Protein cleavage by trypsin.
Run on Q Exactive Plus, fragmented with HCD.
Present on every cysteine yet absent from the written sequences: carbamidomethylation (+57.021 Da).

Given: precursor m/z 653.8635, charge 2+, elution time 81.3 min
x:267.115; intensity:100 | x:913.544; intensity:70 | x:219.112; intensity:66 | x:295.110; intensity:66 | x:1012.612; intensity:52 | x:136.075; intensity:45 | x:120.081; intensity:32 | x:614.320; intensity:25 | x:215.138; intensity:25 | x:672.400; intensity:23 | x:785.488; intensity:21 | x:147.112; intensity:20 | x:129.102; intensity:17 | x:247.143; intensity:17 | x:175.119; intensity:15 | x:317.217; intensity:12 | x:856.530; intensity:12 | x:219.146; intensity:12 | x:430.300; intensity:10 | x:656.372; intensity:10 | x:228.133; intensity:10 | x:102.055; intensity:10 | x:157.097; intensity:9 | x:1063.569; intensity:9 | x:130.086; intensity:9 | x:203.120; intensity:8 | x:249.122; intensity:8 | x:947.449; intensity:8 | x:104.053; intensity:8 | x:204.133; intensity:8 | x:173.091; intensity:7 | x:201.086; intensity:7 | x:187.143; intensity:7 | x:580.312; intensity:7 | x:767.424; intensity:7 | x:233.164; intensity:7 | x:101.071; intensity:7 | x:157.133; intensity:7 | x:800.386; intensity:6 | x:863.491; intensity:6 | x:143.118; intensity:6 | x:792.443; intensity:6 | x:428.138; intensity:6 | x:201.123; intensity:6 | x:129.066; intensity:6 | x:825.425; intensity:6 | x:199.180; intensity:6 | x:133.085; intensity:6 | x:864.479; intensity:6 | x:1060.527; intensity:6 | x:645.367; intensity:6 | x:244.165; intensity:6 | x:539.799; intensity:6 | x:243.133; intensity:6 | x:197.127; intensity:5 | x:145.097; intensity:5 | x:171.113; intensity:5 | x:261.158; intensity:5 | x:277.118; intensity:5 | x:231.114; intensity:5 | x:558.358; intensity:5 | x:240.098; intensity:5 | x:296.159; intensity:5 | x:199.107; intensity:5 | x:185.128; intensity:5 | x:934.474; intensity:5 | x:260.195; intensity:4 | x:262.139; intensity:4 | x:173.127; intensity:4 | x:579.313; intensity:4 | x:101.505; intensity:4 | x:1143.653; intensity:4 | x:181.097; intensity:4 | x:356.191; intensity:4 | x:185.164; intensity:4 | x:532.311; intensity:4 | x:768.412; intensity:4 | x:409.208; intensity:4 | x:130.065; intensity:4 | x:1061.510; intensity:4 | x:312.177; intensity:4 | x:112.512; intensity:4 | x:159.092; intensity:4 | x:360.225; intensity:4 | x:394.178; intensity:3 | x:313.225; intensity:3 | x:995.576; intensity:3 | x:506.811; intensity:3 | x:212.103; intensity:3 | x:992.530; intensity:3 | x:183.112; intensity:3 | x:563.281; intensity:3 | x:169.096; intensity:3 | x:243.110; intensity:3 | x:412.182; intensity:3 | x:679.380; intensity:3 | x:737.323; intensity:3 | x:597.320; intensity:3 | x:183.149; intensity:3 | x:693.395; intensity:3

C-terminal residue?
K, lysine.

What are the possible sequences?
YMVGALNQLGLK (0.99)

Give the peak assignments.
101.071 [Imm-Q], 104.053 [Imm-M], 129.066 [internal GA], 129.102 [y1-H2O], 130.086 [y1-NH3], 136.075 [Imm-Y], 143.118 [internal LG-CO], 147.112 [y1], 157.097 [internal VG], 157.133 [internal AL-CO], 171.113 [internal LG], 185.128 [internal AL], 203.120 [internal MV-CO], 228.133 [internal LN], 231.114 [internal MV], 243.110 [internal NQ], 260.195 [y2], 267.115 [a2], 295.110 [b2], 317.217 [y3], 356.191 [internal LNQ], 394.178 [b3], 430.300 [y4], 506.811 [y10²⁺], 558.358 [y5], 672.400 [y6], 785.488 [y7], 856.530 [y8], 913.544 [y9], 995.576 [y10-NH3], 1012.612 [y10], 1143.653 [y11]